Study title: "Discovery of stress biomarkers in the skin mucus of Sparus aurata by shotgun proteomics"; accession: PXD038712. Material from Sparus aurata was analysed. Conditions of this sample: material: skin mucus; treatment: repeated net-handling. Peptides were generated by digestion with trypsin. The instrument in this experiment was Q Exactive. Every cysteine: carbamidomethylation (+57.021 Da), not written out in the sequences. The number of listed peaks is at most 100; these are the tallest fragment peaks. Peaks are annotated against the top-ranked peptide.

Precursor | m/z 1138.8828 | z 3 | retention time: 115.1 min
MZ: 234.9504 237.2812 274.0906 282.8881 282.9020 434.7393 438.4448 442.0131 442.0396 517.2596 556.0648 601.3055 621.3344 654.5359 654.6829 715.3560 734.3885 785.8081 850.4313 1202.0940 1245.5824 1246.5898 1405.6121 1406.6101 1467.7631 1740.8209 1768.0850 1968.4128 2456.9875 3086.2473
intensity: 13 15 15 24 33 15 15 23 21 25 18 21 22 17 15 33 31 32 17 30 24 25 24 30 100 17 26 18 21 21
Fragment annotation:
517.26 y5
621.33 y12++
715.36 y7
734.39 y14++
1245.58 b11
1246.59 b11 isotope
1405.61 b12
1406.61 b12 isotope
1467.76 y14
Best hit: AFQFVETHGEVCPASWTPESPTIKPTPEGSK
Assignment confidence: 60%